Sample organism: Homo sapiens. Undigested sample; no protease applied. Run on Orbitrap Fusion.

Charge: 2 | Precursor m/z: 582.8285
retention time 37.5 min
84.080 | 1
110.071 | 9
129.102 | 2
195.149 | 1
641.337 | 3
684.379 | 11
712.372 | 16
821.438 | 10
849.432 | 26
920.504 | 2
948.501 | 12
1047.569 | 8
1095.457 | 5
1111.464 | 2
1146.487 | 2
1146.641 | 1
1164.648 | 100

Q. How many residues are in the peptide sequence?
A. 11 amino acid residues.

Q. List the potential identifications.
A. RLAQDGAHVVV (0.99)

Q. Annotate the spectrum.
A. imm(H) = 110.071; b6 = 641.337; a7 = 684.379; b7 = 712.372; a8 = 821.438; b8 = 849.432; a9 = 920.504; b9 = 948.501; b10 = 1047.569; precursor = 1164.648